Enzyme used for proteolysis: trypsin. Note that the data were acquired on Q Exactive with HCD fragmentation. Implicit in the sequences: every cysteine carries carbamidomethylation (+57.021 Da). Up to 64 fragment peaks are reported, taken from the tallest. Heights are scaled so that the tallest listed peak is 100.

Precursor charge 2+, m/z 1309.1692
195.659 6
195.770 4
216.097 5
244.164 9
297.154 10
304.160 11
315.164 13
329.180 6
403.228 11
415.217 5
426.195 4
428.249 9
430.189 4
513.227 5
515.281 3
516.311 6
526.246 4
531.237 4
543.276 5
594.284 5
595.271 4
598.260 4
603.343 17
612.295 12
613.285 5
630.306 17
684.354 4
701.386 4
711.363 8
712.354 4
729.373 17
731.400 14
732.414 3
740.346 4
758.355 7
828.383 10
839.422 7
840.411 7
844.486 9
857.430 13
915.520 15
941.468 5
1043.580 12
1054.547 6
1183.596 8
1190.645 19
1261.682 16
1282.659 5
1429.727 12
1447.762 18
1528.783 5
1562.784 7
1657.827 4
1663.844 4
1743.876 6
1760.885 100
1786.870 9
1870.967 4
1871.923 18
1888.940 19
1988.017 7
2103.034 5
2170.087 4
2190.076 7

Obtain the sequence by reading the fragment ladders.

With m/z 1309.1692 and charge 2+, the precursor has a neutral mass of 2616.324 Da.

y ions read from the C-terminal end; the starting point is water plus a proton (19.018):
y2 304.160: +285.142 = a gap consistent with E + R, or V + W
y3 403.228: +99.068 = V
y4 516.311: +113.083 = L/I
y5 603.343: +87.032 = S
y6 731.400: +128.057 = Q
y7 844.486: +113.086 = L/I
y8 915.520: +71.034 = A
y9 1043.580: +128.060 = Q
y10 1190.645: +147.065 = F
y11 1261.682: +71.037 = A
y12 1447.762: +186.080 = W
y13 1562.784: +115.022 = D
y14 1663.844: +101.060 = T
y15 1760.885: +97.041 = P
y16 1888.940: +128.055 = Q
y17 1988.017: +99.077 = V
y18 2103.034: +115.017 = D
y19 2190.076: +87.042 = S
Last y ion to MH+: 427.26 = an unassigned stretch

Beginning at a proton (1.007), read the b ions from the N-terminus:
b(n) 315.164: +314.157 = a gap consistent with K + W, or Q + W
b(n) 428.249: +113.085 = L/I
b(n) 515.281: +87.032 = S
b(n) 630.306: +115.025 = D
b(n) 729.373: +99.067 = V
b(n) 857.430: +128.057 = Q

Reading, N- to C-terminus: <gap 314.157>LSDVQPTDWAFQALQSLV<gap 285.142> (unresolved stretches are given as masses). I and L are not distinguished.

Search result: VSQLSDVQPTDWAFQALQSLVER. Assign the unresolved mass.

Gap 314.157 -> VSQ (314.159)
Gap 285.142 -> ER (285.144)
Total: 2616.318 Da calculated, 2616.324 Da from the precursor.

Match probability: 0.99
Ion assignments: 216.097 -> internal-SQ; 297.154 -> b3-H2O; 304.160 -> y2; 315.164 -> b3; 329.180 -> internal-SQL; 403.228 -> y3; 415.217 -> internal-LSDV; 428.249 -> b4; 430.189 -> internal-SDVQ; 515.281 -> b5; 516.311 -> y4; 603.343 -> y5; 612.295 -> b6-H2O; 613.285 -> b6-NH3; 630.306 -> b6; 711.363 -> b7-H2O; 729.373 -> b7; 731.400 -> y6; 839.422 -> b8-H2O; 840.411 -> b8-NH3; 844.486 -> y7; 857.430 -> b8; 915.520 -> y8; 1043.580 -> y9; 1190.645 -> y10; 1261.682 -> y11; 1447.762 -> y12; 1562.784 -> y13; 1663.844 -> y14; 1760.885 -> y15; 1871.923 -> y16-NH3; 1888.940 -> y16; 1988.017 -> y17; 2103.034 -> y18; 2190.076 -> y19